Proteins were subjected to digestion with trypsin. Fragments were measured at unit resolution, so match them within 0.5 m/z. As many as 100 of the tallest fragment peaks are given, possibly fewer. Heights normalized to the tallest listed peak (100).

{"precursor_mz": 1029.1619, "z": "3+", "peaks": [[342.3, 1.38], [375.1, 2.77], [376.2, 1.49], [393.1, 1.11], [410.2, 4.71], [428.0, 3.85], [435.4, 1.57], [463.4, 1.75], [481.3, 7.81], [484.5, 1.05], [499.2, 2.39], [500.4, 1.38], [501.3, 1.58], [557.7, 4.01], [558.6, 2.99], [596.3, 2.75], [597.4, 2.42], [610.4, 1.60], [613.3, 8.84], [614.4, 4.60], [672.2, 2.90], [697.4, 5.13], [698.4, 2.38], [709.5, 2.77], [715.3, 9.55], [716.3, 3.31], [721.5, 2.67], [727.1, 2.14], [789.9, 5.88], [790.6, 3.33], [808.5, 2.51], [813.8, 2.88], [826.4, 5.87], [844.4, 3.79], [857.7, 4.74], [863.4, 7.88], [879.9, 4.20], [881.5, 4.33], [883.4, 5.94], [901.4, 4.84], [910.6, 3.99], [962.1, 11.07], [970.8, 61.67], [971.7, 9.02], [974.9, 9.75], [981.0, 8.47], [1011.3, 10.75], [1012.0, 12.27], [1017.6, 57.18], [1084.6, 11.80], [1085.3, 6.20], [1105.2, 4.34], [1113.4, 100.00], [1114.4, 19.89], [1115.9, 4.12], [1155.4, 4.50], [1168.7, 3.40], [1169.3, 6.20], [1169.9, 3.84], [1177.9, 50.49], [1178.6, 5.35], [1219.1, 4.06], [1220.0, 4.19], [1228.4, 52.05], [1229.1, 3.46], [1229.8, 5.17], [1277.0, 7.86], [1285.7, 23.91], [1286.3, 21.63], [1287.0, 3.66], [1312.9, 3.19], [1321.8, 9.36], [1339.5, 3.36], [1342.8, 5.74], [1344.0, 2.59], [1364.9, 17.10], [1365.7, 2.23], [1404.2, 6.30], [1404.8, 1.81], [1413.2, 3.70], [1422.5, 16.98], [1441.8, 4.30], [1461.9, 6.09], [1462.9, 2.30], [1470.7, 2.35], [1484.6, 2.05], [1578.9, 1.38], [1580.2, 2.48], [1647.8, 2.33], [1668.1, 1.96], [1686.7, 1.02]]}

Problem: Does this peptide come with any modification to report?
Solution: Negative.

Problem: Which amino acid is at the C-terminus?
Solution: Residue: lysine (K).

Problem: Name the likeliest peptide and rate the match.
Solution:
- QNDSADTEGVEPTYHVLDLQNVLREDK - 0.99

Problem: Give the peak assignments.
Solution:
- 499.2: b5-17
- 613.3: b6-18
- 614.4: b6-18 13C
- 715.3: b7-17
- 716.3: b7-17 13C
- 721.5: y12^2
- 789.9: y13^2
- 901.4: b9-17
- 970.8: y16^2
- 974.9: b26-17^3 or b26-18^3
- 1017.6: b10
- 1084.6: y18^2
- 1113.4: y19^2
- 1177.9: y20^2
- 1228.4: y21^2
- 1229.8: y10
- 1285.7: y22^2
- 1342.8: y11
- 1344.0: y11 13C
- 1364.9: y24^2
- 1422.5: y25^2
- 1441.8: y12
- 1578.9: y13